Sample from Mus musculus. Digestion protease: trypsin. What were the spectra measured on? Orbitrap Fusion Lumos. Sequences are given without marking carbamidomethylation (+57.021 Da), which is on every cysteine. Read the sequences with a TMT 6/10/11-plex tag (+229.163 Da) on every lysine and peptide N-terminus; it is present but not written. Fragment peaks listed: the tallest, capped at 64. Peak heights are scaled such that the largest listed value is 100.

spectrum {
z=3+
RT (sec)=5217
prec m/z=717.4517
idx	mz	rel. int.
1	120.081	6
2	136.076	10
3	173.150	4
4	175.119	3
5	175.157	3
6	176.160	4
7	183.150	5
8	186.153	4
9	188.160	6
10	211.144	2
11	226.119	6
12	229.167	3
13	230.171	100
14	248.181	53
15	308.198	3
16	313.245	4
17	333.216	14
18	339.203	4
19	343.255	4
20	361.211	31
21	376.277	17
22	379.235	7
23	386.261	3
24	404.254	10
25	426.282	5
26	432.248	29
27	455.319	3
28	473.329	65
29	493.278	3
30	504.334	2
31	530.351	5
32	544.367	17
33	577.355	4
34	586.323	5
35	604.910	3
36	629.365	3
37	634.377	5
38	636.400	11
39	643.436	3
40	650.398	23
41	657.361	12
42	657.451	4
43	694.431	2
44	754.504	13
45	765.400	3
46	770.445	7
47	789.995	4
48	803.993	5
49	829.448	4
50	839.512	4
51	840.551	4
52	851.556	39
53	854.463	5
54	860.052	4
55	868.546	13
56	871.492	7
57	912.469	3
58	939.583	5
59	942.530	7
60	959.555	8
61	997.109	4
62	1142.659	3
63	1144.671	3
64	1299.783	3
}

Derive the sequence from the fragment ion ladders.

Neutral mass 2149.333 Da (precursor m/z 717.4517, 3+).

Here is the y series, read from the C-terminus and starting from water plus a proton (19.018):
y1 376.277: +357.259 = K(+229.16)
y2 473.329: +97.052 = P
y3 544.367: +71.038 = A
y4 657.451: +113.084 = L/I
y5 754.504: +97.053 = P
y6 851.556: +97.052 = P
Remainder from the last y ion to MH+: 1298.78 = an open gap

b series, N-terminal end first, starting from the mass of a proton (1.007):
b1 361.211: +360.204 = M with the terminal +229.16
b2 432.248: +71.037 = A
b4 586.323: +154.075 = possibly G + P
b5 657.361: +71.038 = A
b6 770.445: +113.084 = L/I
b7 871.492: +101.047 = T
b8 942.530: +71.038 = A
b9 1299.783: +357.253 = K(+229.16)

Result: MA[gap 154.075]ALTAKPPLAPK, incomplete where a mass is shown. Leu and Ile weigh the same, so both are written L.

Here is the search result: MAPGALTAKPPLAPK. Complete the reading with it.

The gap of 154.075 is PG, calculated 154.074.
Calculated mass 2149.327 Da; observed 2149.333 Da.

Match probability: 99%
Marked peaks: 183.15 is int. PL-CO | 211.14 is int. PL | 226.12 is int. APG | 230.17 is cleaved tag | 308.20 is int. PPL | 333.22 is a1 | 339.20 is int. PGAL | 361.21 is b1 | 376.28 is y1 | 379.24 is int. PPLA | 404.25 is a2 | 426.28 is y6^2 | 432.25 is b2 | 455.32 is y2-H2O | 473.33 is y2 | 530.35 is int. TAK | 544.37 is y3 | 586.32 is b4 | 604.91 is y7^2 | 629.37 is a5 | 643.44 is int. LTAK | 650.40 is b9^2 | 657.36 is b5 | 657.45 is y4 | 754.50 is y5 | 770.45 is b6 | 803.99 is b12^2 | 839.51 is b13^2 | 851.56 is y6 | 860.05 is y13^2 | 871.49 is b7 | 942.53 is b8 | 1299.78 is b9